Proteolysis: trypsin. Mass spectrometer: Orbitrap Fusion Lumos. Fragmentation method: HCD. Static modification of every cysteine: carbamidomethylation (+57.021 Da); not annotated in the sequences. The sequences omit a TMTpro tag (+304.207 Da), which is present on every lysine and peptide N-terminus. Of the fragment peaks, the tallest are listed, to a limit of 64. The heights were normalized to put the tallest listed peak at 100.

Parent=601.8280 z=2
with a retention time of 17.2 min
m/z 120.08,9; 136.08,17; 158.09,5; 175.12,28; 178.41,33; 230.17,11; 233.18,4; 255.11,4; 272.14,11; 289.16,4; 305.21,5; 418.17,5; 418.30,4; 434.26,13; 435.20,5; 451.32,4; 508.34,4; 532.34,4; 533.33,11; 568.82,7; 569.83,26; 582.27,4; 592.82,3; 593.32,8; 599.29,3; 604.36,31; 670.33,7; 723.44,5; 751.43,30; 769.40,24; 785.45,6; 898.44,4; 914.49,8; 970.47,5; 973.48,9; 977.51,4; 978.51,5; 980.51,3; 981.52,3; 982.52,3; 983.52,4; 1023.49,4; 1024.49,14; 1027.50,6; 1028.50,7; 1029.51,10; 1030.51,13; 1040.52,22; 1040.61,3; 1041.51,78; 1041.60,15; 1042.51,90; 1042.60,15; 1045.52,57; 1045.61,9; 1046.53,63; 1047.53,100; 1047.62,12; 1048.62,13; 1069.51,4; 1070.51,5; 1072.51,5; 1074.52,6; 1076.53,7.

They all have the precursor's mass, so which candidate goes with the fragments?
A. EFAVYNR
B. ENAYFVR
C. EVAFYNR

Candidate C. For the b and y ions, the match counts are 6 for A, 3 for B and 10 for C.

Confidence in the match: 0.99
Interpreted peaks: 604.36 (b(3)), 751.43 (b(4)), 175.12 (y(1)), 769.40 (y(6)), 136.08 (imm. Y), 434.26 (b(1)), 533.33 (b(2)), 272.14 (y(2)-NH3), 120.08 (imm. F), 593.32 (p-NH3++), 914.49 (b(5)), 670.33 (y(5)), 158.09 (y(1)-NH3), 305.21 (whole tag), 435.20 (y(3)-NH3), 723.44 (a(4)), 289.16 (y(2)), 582.27 (y(4)-NH3), 592.82 (p-H2O++), 599.29 (y(4))